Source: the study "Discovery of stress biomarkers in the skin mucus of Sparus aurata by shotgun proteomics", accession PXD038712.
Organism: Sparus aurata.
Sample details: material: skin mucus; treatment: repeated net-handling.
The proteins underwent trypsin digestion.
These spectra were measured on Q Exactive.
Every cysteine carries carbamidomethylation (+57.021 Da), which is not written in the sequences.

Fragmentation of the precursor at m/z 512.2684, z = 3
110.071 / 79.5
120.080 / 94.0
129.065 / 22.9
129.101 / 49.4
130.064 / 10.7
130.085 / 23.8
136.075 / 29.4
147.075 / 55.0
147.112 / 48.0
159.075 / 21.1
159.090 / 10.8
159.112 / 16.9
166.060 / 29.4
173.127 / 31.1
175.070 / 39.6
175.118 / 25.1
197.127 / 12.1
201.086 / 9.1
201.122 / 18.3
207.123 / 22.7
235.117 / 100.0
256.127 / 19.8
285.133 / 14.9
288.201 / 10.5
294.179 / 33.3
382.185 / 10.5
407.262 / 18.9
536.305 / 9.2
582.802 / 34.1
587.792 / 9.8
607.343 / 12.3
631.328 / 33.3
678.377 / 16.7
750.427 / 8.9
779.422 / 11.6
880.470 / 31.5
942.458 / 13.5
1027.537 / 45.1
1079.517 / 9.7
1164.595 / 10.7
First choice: SSVPHFTTAAELFK - 99%
Mods: none | Calculated monoisotopic mass: 1533.7827 Da | Precursor error: +0.4 ppm | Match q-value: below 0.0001 | From protein: Protein disulfide-isomerase A5 (PDIA5, A0A671XHK1) | Organism: Sparus aurata | Measured neutral mass: 1533.783 Da
Assignments:
110.071 / 79.5 immonium H
120.080 / 94.0 immonium F
129.065 / 22.9 n/a
129.101 / 49.4 y1-H2O
130.064 / 10.7 n/a
130.085 / 23.8 y1-NH3
136.075 / 29.4 n/a
147.075 / 55.0 a2
147.112 / 48.0 y1
159.075 / 21.1 n/a
159.090 / 10.8 n/a
159.112 / 16.9 n/a
166.060 / 29.4 n/a
173.127 / 31.1 n/a
175.070 / 39.6 b2
175.118 / 25.1 n/a
197.127 / 12.1 int VP
201.086 / 9.1 int AE
201.122 / 18.3 n/a
207.123 / 22.7 int PH-CO
235.117 / 100.0 int PH
256.127 / 19.8 b3-H2O
285.133 / 14.9 int HF
288.201 / 10.5 n/a
294.179 / 33.3 y2
382.185 / 10.5 int PHF
407.262 / 18.9 y3
536.305 / 9.2 y4
582.802 / 34.1 y10^2
587.792 / 9.8 n/a
607.343 / 12.3 y5
631.328 / 33.3 y11^2
678.377 / 16.7 y6
750.427 / 8.9 n/a
779.422 / 11.6 y7
880.470 / 31.5 y8
942.458 / 13.5 n/a
1027.537 / 45.1 y9
1079.517 / 9.7 n/a
1164.595 / 10.7 y10